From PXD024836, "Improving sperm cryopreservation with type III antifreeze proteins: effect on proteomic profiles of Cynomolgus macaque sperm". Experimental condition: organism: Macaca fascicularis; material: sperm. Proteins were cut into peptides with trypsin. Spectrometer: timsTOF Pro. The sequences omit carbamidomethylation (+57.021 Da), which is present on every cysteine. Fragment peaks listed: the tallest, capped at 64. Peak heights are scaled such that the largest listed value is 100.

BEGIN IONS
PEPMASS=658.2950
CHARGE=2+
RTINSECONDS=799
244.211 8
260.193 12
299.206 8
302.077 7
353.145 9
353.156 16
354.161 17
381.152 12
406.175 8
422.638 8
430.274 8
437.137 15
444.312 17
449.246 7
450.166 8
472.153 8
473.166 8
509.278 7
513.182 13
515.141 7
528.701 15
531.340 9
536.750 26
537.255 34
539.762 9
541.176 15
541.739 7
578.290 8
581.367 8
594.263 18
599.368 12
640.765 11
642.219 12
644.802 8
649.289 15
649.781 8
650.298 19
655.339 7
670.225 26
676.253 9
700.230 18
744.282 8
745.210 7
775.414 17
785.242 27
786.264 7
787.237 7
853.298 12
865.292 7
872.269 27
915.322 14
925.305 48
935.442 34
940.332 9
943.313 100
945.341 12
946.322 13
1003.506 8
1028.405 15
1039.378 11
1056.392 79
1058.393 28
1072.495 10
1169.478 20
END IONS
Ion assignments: 260.193 (y2 +LK), 444.312 (y4 +AI), 531.340 (y5 +S), 775.414 (y7 +ED), 935.442 (y8 +C), 1072.495 (y9 +H), 536.750 (y9^2), 594.263 (y10^2 +D), 381.152 (b4), 541.176 (b5 +C), 670.225 (b6 +E), 785.242 (b7 +D), 872.269 (b8 +S), 943.313 (b9 +A), 472.153 (b9^2), 1056.392 (b10 +I), 528.701 (b10^2), 1169.478 (b11 +L), 925.305 (b9-H2O), 513.182 (a5), 642.219 (a6), 649.289 (parent-H2O^2), 649.781 (parent-NH3^2), 537.255 (y9^2 iso1)
Ranking:
#1 GADHCEDSAILK [0.99]
Intensity explained: 59% | Backbone bonds with an ion: 10 of 11 | Measured neutral mass: 1314.575 Da | Termini: one end was not made by the enzyme | Order not shown by the fragments: G1-A2